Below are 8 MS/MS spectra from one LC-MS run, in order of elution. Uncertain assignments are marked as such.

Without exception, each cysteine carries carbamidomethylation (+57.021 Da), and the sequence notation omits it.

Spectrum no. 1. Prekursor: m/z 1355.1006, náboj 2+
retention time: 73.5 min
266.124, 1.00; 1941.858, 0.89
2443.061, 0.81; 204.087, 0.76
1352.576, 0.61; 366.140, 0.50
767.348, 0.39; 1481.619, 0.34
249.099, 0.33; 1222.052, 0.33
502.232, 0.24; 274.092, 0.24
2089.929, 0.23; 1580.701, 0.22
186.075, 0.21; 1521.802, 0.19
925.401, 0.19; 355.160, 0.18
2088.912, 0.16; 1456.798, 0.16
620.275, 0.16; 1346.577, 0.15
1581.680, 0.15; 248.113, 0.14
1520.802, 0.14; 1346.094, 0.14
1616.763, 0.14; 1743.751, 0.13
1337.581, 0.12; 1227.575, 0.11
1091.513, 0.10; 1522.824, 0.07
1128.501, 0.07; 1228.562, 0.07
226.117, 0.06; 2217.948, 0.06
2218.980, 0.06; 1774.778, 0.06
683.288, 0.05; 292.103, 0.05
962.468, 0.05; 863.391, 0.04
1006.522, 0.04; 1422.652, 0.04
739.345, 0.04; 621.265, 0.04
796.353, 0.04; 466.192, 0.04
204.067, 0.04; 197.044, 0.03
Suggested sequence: HQPQEFPTYVEPTN[Deamidated]DEICEAFR via the M+1 peak (probable)
Precursor neutral mass: 2708.187 Da (M+1 peak)
Marked peaks: 226.117 (QP internal), 248.113 (b2-H2O), 249.099 (b2-NH3), 266.124 (b2), 355.160 (PQE internal), 502.232 (PQEF internal), 620.275 (b5), 767.348 (b6), 863.391 (y14-H2O(2+)), 1128.501 (b9), 1222.052 (y20(2+)), 1227.575 (b10), 1346.094 (p-NH3(2+)), 1352.576 (y11), 1481.619 (y12), 1580.701 (y13), 1743.751 (y14), 1941.858 (y16), 2088.912 (y17), 2089.929 (y17 M+1), 2217.948 (y18), 2443.061 (y20)

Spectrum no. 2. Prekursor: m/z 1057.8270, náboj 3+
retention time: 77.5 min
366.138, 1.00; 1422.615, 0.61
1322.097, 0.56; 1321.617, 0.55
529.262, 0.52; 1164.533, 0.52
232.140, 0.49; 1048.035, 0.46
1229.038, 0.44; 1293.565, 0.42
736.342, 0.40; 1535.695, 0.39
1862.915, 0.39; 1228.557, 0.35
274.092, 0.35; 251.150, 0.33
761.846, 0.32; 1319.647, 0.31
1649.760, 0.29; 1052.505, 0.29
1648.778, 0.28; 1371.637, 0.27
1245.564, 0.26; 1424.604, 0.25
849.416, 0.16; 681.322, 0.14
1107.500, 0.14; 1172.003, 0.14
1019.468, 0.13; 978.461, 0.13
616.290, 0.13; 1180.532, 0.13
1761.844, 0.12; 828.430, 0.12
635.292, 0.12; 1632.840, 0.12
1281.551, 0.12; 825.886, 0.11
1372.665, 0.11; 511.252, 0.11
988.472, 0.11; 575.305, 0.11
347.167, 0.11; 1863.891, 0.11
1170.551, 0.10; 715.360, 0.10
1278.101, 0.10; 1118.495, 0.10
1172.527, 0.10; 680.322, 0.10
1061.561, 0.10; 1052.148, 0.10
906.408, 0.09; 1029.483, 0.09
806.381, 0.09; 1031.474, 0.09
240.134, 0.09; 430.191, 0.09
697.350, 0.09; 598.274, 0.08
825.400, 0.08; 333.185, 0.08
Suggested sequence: DGEKVSVLCQENYLIQ[Deamidated]EGEEITCKDGR via the M+1 peak (probable)
Precursor neutral mass: 3170.459 Da (M+1 peak)
Marked peaks: 232.140 (y2), 347.167 (y3), 430.191 (b4), 511.252 (b5-H2O), 529.262 (b5), 598.274 (b6-H2O), 616.290 (b6), 635.292 (y5), 680.322 (b12(2+)), 697.350 (b7-H2O), 715.360 (b7), 736.342 (y6), 761.846 (b13(2+)), 828.430 (b8), 849.416 (y7), 978.461 (y8), 988.472 (b9), 1019.468 (y17-NH3(2+)), 1107.500 (y9), 1164.533 (y10), 1172.003 (y19(2+)), 1228.557 (y20(2+)), 1245.564 (b11), 1278.101 (y21(2+)), 1293.565 (y11), 1321.617 (y22(2+)), 1422.615 (y12), 1535.695 (y13), 1648.778 (y14)

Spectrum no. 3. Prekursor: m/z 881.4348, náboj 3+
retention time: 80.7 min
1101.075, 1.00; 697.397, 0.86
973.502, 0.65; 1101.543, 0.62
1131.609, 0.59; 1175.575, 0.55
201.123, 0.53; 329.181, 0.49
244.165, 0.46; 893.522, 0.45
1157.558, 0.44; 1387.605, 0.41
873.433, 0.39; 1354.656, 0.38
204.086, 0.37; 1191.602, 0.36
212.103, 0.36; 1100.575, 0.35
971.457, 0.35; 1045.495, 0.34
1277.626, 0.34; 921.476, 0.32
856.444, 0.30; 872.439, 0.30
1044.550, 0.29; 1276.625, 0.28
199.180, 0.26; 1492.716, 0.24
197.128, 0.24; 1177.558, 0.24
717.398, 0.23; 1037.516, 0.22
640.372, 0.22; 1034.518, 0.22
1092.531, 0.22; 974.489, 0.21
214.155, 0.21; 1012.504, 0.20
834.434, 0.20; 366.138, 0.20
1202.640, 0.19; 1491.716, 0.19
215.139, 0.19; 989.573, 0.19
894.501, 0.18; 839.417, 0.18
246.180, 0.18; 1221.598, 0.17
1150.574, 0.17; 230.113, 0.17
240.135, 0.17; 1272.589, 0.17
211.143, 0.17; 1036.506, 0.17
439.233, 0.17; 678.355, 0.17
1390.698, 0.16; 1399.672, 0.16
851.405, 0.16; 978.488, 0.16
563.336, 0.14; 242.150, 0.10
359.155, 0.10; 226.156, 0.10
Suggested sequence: SIQIENGYFVHYFAPEGLTTMPK (probable)
Error: -2.3 ppm
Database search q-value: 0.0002
Precursor neutral mass: 2641.283 Da
Peptide ends: one end was not made by the enzyme
Marked peaks: 201.123 (b2), 226.156 (y2-H2O), 230.113 (y4-NH3(2+)), 244.165 (y2), 329.181 (b3), 973.502 (y9), 1036.506 (y18(2+)), 1044.550 (y10), 1157.558 (y20(2+)), 1191.602 (y11), 1221.598 (y21(2+)), 1354.656 (y12), 1491.716 (y13), 1492.716 (y13 M+1)

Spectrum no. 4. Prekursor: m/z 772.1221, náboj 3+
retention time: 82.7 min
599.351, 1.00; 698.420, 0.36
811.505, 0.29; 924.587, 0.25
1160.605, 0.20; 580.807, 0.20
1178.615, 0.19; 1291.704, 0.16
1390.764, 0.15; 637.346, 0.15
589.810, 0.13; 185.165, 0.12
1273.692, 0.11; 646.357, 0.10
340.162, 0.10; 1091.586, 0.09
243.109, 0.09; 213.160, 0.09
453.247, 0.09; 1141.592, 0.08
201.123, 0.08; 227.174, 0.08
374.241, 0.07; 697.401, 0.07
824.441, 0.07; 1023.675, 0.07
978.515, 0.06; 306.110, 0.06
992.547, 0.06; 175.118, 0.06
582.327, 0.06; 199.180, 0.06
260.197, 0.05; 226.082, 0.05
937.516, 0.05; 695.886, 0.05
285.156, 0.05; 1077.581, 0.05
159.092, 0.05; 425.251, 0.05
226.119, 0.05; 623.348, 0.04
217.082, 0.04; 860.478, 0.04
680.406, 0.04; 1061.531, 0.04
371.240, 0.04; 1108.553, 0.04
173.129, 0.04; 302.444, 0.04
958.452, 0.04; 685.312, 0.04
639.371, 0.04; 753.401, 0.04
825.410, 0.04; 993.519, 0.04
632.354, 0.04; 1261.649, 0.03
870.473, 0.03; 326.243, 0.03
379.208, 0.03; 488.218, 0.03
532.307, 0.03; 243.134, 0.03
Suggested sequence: VGQLQLSHN[Deamidated]LSLVILVPQNLK (uncertain) / VGQLQ[Deamidated]LSHNLSLVILVPQNLK (outside chance)
Precursor neutral mass: 2313.344 Da
Marked peaks (top candidate): 173.129 (LS-CO internal), 185.165 (LV-CO internal), 199.180 (IL-CO internal), 201.123 (LS internal), 213.160 (LV internal), 226.119 (PQ internal), 227.174 (IL internal), 243.109 (QN internal), 260.197 (y2), 285.156 (b3), 326.243 (LVI internal), 340.162 (PQN internal), 374.241 (y3), 453.247 (PQNL internal), 580.807 (b11-H2O(2+)), 582.327 (y5-NH3), 589.810 (b11(2+)), 599.351 (y5), 637.346 (b12-H2O(2+)), 646.357 (b12(2+)), 695.886 (b13(2+)), 698.420 (y6), 811.505 (y7), 924.587 (y8), 978.515 (b9), 1091.586 (b10), 1160.605 (b11-H2O), 1178.615 (b11), 1273.692 (b12-H2O), 1291.704 (b12), 1390.764 (b13)

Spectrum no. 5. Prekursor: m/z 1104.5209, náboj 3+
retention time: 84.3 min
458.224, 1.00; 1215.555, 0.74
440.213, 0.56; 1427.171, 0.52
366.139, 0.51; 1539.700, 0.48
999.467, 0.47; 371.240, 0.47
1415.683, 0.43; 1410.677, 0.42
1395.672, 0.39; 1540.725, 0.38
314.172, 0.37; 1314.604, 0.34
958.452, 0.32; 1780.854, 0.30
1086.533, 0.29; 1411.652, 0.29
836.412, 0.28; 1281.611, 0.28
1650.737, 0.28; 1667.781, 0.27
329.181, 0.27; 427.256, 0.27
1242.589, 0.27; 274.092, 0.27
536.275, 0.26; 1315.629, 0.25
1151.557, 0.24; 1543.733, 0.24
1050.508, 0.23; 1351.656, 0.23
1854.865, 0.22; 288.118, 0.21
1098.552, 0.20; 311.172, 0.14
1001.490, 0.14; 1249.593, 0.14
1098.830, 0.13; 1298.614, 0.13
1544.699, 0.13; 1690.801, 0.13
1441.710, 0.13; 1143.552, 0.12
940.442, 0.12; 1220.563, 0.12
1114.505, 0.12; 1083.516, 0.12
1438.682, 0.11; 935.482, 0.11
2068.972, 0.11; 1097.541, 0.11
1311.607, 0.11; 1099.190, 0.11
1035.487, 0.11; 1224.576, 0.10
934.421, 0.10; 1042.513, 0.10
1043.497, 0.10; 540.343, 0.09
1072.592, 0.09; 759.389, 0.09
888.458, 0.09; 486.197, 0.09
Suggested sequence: Q[Deamidated]AKEPCVESLVSQYFQTVTDYGKDLM[Oxidation]EK via the M+1 peak (probable)
Precursor neutral mass: 3310.541 Da (M+1 peak)
Marked peaks: 311.172 (b3-H2O), 329.181 (b3), 440.213 (b4-H2O), 458.224 (b4), 536.275 (y4), 836.412 (y7), 935.482 (y8-CH4SO), 999.467 (y8), 1050.508 (y9-CH4SO), 1114.505 (y9), 1143.552 (b10), 1151.557 (y10-CH4SO), 1215.555 (y10), 1224.576 (b11-H2O), 1242.589 (b11), 1298.614 (y22(2+)), 1311.607 (b12-H2O), 1314.604 (y11), 1415.683 (y12), 1427.171 (y24(2+)), 1543.733 (y13), 1690.801 (y14), 2068.972 (y17)

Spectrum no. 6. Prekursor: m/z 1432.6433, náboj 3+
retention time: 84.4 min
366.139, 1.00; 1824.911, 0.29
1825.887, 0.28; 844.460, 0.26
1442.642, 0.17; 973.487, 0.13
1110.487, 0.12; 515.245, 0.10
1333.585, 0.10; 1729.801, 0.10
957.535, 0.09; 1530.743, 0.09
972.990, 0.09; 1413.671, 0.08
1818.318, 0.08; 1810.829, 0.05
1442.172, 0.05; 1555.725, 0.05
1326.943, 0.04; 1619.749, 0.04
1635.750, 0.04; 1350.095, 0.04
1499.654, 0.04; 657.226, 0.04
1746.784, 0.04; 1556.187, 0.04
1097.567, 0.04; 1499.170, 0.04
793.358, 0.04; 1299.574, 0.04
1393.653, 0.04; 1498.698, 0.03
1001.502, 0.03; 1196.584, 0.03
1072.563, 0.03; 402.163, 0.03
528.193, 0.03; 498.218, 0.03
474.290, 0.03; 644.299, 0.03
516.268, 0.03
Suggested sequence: AVYTCNEGYQLLGEIN[Deamidated]YRECDTDGWTNDIPICEVVK (uncertain) / AVYTCNEGYQLLGEINYRECDTDGWTN[Deamidated]DIPICEVVK (outside chance)
Precursor neutral mass: 4294.908 Da
Marked peaks (top candidate): 474.290 (y4), 844.460 (y7), 957.535 (y8), 1072.563 (y9), 1299.574 (b11), 1442.642 (y24(2+)), 1499.170 (y25(2+)), 1530.743 (y13), 1555.725 (y26(2+)), 1619.749 (y27(2+)), 1729.801 (y29(2+))

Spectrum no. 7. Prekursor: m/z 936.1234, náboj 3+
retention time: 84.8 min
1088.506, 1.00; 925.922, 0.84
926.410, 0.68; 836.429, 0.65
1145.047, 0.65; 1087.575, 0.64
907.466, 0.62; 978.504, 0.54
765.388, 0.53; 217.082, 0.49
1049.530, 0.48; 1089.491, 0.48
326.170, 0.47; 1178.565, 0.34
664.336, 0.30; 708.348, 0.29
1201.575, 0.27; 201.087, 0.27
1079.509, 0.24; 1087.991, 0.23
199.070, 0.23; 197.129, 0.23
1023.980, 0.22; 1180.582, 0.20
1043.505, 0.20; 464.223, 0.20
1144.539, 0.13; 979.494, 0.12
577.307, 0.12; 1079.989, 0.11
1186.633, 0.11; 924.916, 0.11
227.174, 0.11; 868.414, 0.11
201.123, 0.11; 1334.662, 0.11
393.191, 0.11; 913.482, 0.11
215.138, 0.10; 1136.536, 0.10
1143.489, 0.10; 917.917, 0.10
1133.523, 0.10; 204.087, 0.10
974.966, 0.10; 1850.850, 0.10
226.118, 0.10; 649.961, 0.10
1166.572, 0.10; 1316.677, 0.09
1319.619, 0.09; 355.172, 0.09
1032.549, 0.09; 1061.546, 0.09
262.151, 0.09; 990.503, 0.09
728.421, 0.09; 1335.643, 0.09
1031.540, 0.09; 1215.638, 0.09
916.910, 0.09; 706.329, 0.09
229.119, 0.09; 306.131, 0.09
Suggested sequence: YRSW[Oxidation]VPHTFESELSDPVELLVAES (outside chance)
Precursor neutral mass: 2805.348 Da
Marked peaks: 217.082 (y2-H2O), 306.131 (y3), 326.170 (PVE internal), 708.348 (b5), 868.414 (b14(2+)), 916.910 (b15-H2O(2+)), 925.922 (b15(2+)), 1023.980 (b17(2+)), 1043.505 (b8), 1079.509 (b18-H2O(2+)), 1079.989 (b18-NH3(2+)), 1088.506 (b18(2+)), 1136.536 (b19-NH3(2+)), 1145.047 (b19(2+)), 1201.575 (b20(2+)), 1319.619 (b10), 1850.850 (b15)

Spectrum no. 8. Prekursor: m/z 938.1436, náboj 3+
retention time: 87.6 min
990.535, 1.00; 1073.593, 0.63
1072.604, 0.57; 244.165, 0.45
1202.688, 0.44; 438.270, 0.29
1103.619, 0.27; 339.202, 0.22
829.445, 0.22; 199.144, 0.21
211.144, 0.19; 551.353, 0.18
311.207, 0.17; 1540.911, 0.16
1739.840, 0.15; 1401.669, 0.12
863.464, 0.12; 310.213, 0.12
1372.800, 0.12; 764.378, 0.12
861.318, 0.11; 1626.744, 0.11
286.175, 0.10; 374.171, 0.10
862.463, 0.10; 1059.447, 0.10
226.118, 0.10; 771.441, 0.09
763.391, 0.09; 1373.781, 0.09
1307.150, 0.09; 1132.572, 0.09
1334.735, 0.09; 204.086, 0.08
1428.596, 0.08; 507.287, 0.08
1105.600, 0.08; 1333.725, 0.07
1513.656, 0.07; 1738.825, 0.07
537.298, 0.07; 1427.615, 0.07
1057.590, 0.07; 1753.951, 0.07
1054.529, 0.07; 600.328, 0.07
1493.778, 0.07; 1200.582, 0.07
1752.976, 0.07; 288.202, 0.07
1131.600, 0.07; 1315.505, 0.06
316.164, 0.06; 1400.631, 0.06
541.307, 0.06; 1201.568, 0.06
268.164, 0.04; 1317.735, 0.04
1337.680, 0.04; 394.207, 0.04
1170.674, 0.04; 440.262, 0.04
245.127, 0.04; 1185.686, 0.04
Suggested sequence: VVSMDENFHPLN[Deamidated]ELIPLVYIQDPK via the M+1 peak (probable)
Precursor neutral mass: 2811.409 Da (M+1 peak)
Marked peaks: 199.144 (b2), 244.165 (y2), 268.164 (b3-H2O), 286.175 (b3), 310.213 (PLV internal), 600.328 (y5), 763.391 (y6), 862.463 (y7), 863.464 (y7 M+1), 1059.447 (b9), 1072.604 (y9), 1131.600 (y19-H2O(2+)), 1185.686 (y10), 1307.150 (y22(2+)), 1513.656 (b13), 1626.744 (b14), 1739.840 (b15), 1752.976 (y15)

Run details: Source organism: Homo sapiens. Experimental condition: material: depleted plasma; treatment: adalimumab; clinical group: axial spondyloarthritis, responder. The enzyme used for digestion was trypsin. Run on Q Exactive HF.